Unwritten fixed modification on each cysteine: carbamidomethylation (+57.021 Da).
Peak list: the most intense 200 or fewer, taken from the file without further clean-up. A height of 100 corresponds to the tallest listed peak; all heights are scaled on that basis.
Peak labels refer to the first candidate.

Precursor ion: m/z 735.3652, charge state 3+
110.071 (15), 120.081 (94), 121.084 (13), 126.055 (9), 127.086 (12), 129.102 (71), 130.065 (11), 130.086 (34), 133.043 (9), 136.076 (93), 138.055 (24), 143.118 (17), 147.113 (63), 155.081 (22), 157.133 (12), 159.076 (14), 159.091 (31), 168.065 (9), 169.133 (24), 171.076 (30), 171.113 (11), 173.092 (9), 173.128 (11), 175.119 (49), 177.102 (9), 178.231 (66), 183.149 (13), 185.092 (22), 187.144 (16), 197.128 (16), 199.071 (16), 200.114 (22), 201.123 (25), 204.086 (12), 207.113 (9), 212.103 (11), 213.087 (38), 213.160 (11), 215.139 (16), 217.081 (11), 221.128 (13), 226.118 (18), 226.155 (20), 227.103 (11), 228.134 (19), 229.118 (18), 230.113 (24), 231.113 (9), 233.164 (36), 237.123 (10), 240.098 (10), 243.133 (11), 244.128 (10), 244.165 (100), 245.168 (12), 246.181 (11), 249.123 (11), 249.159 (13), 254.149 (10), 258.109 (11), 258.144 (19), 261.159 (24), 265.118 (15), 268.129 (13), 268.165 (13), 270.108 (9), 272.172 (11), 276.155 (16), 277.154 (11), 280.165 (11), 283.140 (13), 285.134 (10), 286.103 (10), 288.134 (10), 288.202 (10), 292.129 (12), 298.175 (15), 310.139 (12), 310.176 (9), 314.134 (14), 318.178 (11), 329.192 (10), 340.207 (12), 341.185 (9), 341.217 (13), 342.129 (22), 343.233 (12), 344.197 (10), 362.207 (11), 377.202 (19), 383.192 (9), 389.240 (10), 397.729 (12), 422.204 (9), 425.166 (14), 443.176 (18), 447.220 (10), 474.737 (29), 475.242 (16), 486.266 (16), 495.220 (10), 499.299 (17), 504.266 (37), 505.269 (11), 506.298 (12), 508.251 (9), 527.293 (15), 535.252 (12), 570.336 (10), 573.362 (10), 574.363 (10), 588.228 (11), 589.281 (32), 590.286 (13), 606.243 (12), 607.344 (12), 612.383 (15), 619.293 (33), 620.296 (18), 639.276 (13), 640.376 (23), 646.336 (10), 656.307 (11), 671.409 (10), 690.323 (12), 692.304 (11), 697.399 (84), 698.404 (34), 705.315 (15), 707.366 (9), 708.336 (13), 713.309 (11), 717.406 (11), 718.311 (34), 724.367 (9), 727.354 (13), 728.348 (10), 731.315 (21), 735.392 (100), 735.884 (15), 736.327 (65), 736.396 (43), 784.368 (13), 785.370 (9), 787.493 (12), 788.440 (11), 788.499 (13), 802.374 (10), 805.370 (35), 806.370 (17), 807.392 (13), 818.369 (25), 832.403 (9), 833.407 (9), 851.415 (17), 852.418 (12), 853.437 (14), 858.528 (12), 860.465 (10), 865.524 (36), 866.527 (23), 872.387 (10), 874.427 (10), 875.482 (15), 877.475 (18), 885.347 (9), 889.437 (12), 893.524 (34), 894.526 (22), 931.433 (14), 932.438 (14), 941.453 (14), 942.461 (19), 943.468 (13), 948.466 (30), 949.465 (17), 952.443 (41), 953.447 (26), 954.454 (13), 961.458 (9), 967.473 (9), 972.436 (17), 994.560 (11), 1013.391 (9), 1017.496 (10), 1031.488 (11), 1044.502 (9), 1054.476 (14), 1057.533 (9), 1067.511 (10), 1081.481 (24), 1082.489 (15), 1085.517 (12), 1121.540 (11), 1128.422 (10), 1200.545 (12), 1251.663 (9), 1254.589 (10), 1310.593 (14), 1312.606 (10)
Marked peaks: y1+ +K 147.113; y2+ +E 276.155; y3+ +L 389.240; y4+ +N(+0.98) 504.266; y5+ +D 619.293; y6+ +W 805.370; y7+ +F 952.443; y8+ +E 1081.481; b4+ 527.293; b5+ +L 640.376; b6+ +G 697.399; b7++ +P 397.729; b8+ +V 893.524; b9+ +T 994.560; y1-H2O+ 129.102; y1-NH3+ 130.086; y2-H2O+ 258.144; b2-NH3++ 127.086; a4+ 499.299; a5+ 612.383; a8+ 865.524; internal GPV 254.149; internal LGP 268.165; internal PVT-H2O 280.165; internal PVT 298.175; imm F 120.081; imm W 159.091; imm F 13C 121.084; y4+ 13C 505.269; y5+ 13C 620.296; b6+ 13C 698.404; y6+ 13C 806.370; a8+ 13C 866.527; b8+ 13C 894.526; y7+ 13C 953.447; y7+ 13C2 954.454; y8+ 13C 1082.489
Peptide candidates: {"LREQLGPVTQ(+0.98)EFWDN(+0.98)LEK": "80%", "LREQLGPVTQEFWDN(+0.98)LEK selected as M+1": "15%"}
From protein: Apolipoprotein A-I (APOA1, P02647); Protein positions: 84-101; Organism: Homo sapiens

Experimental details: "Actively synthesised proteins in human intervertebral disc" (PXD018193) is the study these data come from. Organism(s): Homo sapiens. The protease here was trypsin. Acquisition: HCD on Orbitrap Fusion Lumos.